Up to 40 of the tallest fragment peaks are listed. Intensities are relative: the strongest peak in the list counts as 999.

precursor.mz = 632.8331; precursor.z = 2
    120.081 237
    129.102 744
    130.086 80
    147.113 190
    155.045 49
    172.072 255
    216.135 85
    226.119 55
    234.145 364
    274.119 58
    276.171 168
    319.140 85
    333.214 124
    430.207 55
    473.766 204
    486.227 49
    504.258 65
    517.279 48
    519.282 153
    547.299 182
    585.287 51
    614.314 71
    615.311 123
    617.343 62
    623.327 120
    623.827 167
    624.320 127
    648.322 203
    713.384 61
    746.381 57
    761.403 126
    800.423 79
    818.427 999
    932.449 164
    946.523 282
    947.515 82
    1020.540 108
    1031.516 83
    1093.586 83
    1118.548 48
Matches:
* GNFKGIEGEVSK (prob. 99%)
Calculated mass: 1263.6459 Da | Error: +4.5 ppm | Explained intensity: 87% | Cleavages seen: 9 of 11 | Precursor neutral mass: 1263.652 Da
Ion assignments:
120.081	immonium F
129.102	y1-H2O
130.086	y1-NH3
147.113	y1
155.045	b2-NH3
172.072	b2
216.135	y2-H2O
234.145	y2
276.171	int. FK
319.140	b3
333.214	y3
430.207	b4-NH3
473.766	y9^2
504.258	b5
519.282	y5
547.299	y10^2
617.343	b6
623.827	precursor-H2O^2
624.320	precursor-NH3^2
648.322	y6
746.381	b7
761.403	y7
800.423	y8-H2O
818.427	y8
932.449	b9
946.523	y9
1031.516	b10
1093.586	y10
1118.548	b11

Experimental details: Organisms in this study: Nitratidesulfovibrio vulgaris str. Hildenborough and Methanococcus maripaludis S2. Sample conditions: treatment: monoculture; material: whole cells; medium: CCMA medium, anaerobic, 37 °C; time: stationary phase. The enzyme used for digestion was trypsin. Instrument used: Orbitrap Exploris 480. Fragmentation used: HCD.